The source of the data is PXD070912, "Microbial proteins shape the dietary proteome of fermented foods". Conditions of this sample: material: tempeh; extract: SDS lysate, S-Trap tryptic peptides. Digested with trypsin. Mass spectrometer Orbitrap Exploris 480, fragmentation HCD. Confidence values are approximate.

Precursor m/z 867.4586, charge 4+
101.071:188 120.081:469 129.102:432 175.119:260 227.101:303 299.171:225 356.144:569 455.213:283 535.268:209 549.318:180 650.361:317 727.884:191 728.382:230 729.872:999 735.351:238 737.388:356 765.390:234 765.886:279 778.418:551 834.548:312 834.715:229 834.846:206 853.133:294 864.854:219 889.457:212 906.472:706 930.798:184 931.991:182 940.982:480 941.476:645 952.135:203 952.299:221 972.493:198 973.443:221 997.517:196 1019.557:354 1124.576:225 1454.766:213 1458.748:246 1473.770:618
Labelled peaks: 175.119 is y1 +R, 549.318 is y4 +FNL, 650.361 is y5 +T, 778.418 is y6 +Q, 906.472 is y7 +Q, 1019.557 is y8 +I, 1473.770 is y12, 737.388 is y12^2+, 535.268 is b10^2+, 735.351 is b15^2+, 940.982 is b19^2+, 997.517 is b20^2+ +L, 889.457 is y7-NH3, 728.382 is y12-H2O^2+, 227.101 is int(PE), 299.171 is int(NLA), 356.144 is int(PEE), 455.213 is int(PEEV), 101.071 is imm(Q), 120.081 is imm(F), 941.476 is b19^2+ M+1
Peptide candidates:
1. TN[+0.9840]DRPSIGNLAGANSLLNALPEEVIQQTFNLR [0.50]
2. TNDRPSIGN[+0.9840]LAGANSLLNALPEEVIQQTFNLR [0.25]
3. TNDRPSIGNLAGAN[+0.9840]SLLNALPEEVIQQTFNLR [0.05]
Observed mass: 3465.805 Da